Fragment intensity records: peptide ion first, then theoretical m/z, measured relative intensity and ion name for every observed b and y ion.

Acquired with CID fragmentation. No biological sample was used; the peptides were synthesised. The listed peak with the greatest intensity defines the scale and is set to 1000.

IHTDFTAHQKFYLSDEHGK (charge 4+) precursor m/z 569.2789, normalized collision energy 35
> 171.10 25 "y3 2+"
> 204.13 42 "y2"
> 234.12 136 "b4 2+"
> 251.15 437 "b2"
> 293.14 22 "y5 2+"
> 336.65 127 "y6 2+"
> 341.19 151 "y3"
> 351.17 34 "b9 3+"
> 352.20 79 "b3"
> 358.17 61 "b6 2+"
> 393.19 83 "y7 2+"
> 393.69 83 "b7 2+"
> 408.54 56 "y10 3+"
> 451.23 100 "y11 3+"
> 462.22 167 "b8 2+"
> 467.22 187 "b4"
> 470.24 277 "y4"
> 474.72 128 "y8 2+"
> 497.25 403 "b12 3+"
> 526.25 1000 "b9 2+"
> 534.94 393 "b13 3+"
> 548.26 753 "y9 2+"
> 554.27 669 "y14 3+"
> 563.95 377 "b14 3+"
> 585.26 196 "y5"
> 590.30 144 "b10 2+"
> 602.29 244 "b15 3+"
> 603.30 877 "y15 3+"
> 612.31 139 "y10 2+"
> 614.29 97 "b5"
> 641.64 68 "y16 3+"
> 645.31 366 "b16 3+"
> 663.83 300 "b11 2+"
> 672.29 973 "y6"
> 676.34 838 "y11 2+"
> 690.99 145 "b17 3+"
> 715.34 377 "b6"
> 721.01 419 "y18 3+"
> 744.87 261 "y12 2+"
> 780.38 365 "y13 2+"
> 785.38 254 "y7"
> 786.38 173 "b7"
> 801.91 78 "b13 2+"
> 845.42 39 "b14 2+"
> 902.94 32 "b15 2+"
> 904.44 81 "y15 2+"
> 923.44 22 "b8"
> 948.44 108 "y8"
> 967.46 23 "b16 2+"
> 1035.99 10 "b17 2+"
> 1051.50 6 "b9"
> 1095.51 16 "y9"
> 1179.59 3 "b10"
> 1223.61 6 "y10"
> 1488.72 3 "y12"

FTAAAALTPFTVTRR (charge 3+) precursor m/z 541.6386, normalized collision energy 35
> 166.11 1 "y2 2+"
> 175.12 3 "y1"
> 216.64 1 "y3 2+"
> 249.12 103 "b2"
> 266.17 1 "y4 2+"
> 316.70 2 "y5 2+"
> 320.16 15 "b3"
> 331.22 1 "y2"
> 390.23 1 "y6 2+"
> 391.20 40 "b4"
> 432.27 2 "y3"
> 438.76 21 "y7 2+"
> 462.23 30 "b5"
> 489.28 70 "y8 2+"
> 531.34 2 "y4"
> 533.27 23 "b6"
> 545.82 7 "y9 2+"
> 581.34 158 "y10 2+"
> 616.86 162 "y11 2+"
> 632.38 2 "y5"
> 646.36 13 "b7"
> 652.38 276 "y12 2+"
> 687.90 1000 "y13 2+"
> 738.42 84 "y14 2+"
> 747.40 2 "b8"
> 779.45 1 "y6"
> 844.46 1 "b9"
> 876.51 1 "y7"
> 977.55 1 "y8"
> 1090.64 1 "y9"
> 1092.57 1 "b11"
> 1161.67 1 "y10"

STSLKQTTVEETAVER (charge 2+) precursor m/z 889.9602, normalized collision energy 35
> 276.12 17 "b3"
> 304.16 28 "y2"
> 389.20 64 "b4"
> 403.23 51 "y3"
> 424.23 4 "b8 2+"
> 466.74 4 "y8 2+"
> 474.27 57 "y4"
> 517.26 55 "y9 2+"
> 517.30 55 "b5"
> 538.29 18 "b10 2+"
> 575.31 172 "y5"
> 645.36 246 "b6"
> 695.86 246 "y12 2+"
> 704.36 183 "y6"
> 738.38 20 "b14 2+"
> 746.40 119 "b7"
> 752.40 125 "y13 2+"
> 795.92 184 "y14 2+"
> 833.40 434 "y7"
> 846.44 80 "y15 2+"
> 847.45 95 "b8"
> 932.47 270 "y8"
> 946.52 122 "b9"
> 1033.52 476 "y9"
> 1075.56 62 "b10"
> 1134.56 842 "y10"
> 1204.61 51 "b11"
> 1262.62 1000 "y11"
> 1305.65 23 "b12"
> 1376.69 43 "b13"
> 1390.72 180 "y12"
> 1475.76 49 "b14"
> 1503.80 12 "y13"
> 1604.80 44 "b15"

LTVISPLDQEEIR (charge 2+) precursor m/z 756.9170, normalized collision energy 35
> 215.14 2 "b2"
> 288.20 22 "y2"
> 314.21 71 "b3"
> 395.19 3 "y6 2+"
> 417.25 25 "y3"
> 427.29 122 "b4"
> 500.26 95 "y8 2+"
> 514.32 134 "b5"
> 543.77 93 "y9 2+"
> 546.29 39 "y4"
> 600.32 69 "y10 2+"
> 611.38 11 "b6"
> 649.85 228 "y11 2+"
> 674.35 63 "y5"
> 700.38 21 "y12 2+"
> 724.46 242 "b7"
> 789.37 74 "y6"
> 839.49 28 "b8"
> 902.46 25 "y7"
> 967.55 14 "b9"
> 999.51 1000 "y8"
> 1086.54 960 "y9"
> 1096.59 11 "b10"
> 1199.63 207 "y10"
> 1225.63 20 "b11"
> 1298.70 25 "y11"
> 1338.72 30 "b12"

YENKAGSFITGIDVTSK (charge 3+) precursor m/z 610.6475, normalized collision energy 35
> 234.14 43 "y2"
> 268.13 26 "b4 2+"
> 275.15 4 "y5 2+"
> 293.11 67 "b2"
> 303.65 11 "b5 2+"
> 331.69 33 "y6 2+"
> 332.16 37 "b6 2+"
> 335.19 51 "y3"
> 360.20 16 "y7 2+"
> 407.16 48 "b3"
> 410.72 409 "y8 2+"
> 434.26 77 "y4"
> 449.21 117 "b8 2+"
> 467.27 111 "y9 2+"
> 505.75 462 "b9 2+"
> 535.25 185 "b4"
> 549.29 302 "y5"
> 556.27 944 "b10 2+"
> 584.32 138 "y11 2+"
> 584.79 138 "b11 2+"
> 641.33 85 "b12 2+"
> 648.35 63 "y13 2+"
> 662.37 247 "y6"
> 663.31 132 "b6"
> 698.84 139 "b13 2+"
> 712.39 57 "y14 2+"
> 719.39 972 "y7"
> 748.38 99 "b14 2+"
> 750.34 80 "b7"
> 769.41 269 "y15 2+"
> 798.90 110 "b15 2+"
> 820.44 1000 "y8"
> 833.94 50 "y16 2+"
> 842.41 87 "b16 2+"
> 897.41 272 "b8"
> 933.53 89 "y9"
> 1010.49 210 "b9"
> 1111.54 7 "b10"
> 1168.56 4 "b11"
> 1224.65 3 "y12"

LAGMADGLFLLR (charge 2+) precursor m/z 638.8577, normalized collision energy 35
> 185.13 29 "b2"
> 242.15 145 "b3"
> 288.20 163 "y2"
> 373.19 115 "b4"
> 401.29 212 "y3"
> 417.25 33 "y7 2+"
> 444.23 136 "b5"
> 452.77 24 "y8 2+"
> 518.29 44 "y9 2+"
> 546.80 271 "y10 2+"
> 548.36 575 "y4"
> 559.25 218 "b6"
> 582.32 240 "y11 2+"
> 616.28 226 "b7"
> 661.44 107 "y5"
> 718.46 482 "y6"
> 729.36 194 "b8"
> 833.49 751 "y7"
> 876.43 113 "b9"
> 904.53 1000 "y8"
> 989.51 110 "b10"
> 1035.57 99 "y9"
> 1092.59 482 "y10"
> 1102.60 73 "b11"
> 1163.62 44 "y11"

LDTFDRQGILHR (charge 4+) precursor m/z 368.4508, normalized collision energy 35
> 142.43 1 "y3 3+"
> 156.59 12 "y2 2+"
> 175.12 19 "y1"
> 180.12 1 "y4 3+"
> 199.13 3 "y5 3+"
> 213.13 34 "y3 2+"
> 229.12 145 "b2"
> 269.68 9 "y4 2+"
> 298.19 11 "y5 2+"
> 312.18 58 "y2"
> 332.19 23 "y8 3+"
> 362.22 7 "y6 2+"
> 374.68 2 "b6 2+"
> 381.21 85 "y9 3+"
> 414.89 8 "y10 3+"
> 425.26 105 "y3"
> 432.89 13 "b11 3+"
> 438.71 11 "b7 2+"
> 440.27 27 "y7 2+"
> 453.24 1000 "y11 3+"
> 467.22 25 "b8 2+"
> 477.23 2 "b4"
> 497.78 106 "y8 2+"
> 523.77 16 "b9 2+"
> 538.35 7 "y4"
> 571.31 179 "y9 2+"
> 580.31 1 "b10 2+"
> 592.26 6 "b5"
> 595.37 10 "y5"
> 621.84 4 "y10 2+"
> 679.35 8 "y11 2+"
> 723.43 2 "y6"
> 748.36 1 "b6"
> 933.44 4 "b8"
> 1046.53 1 "b9"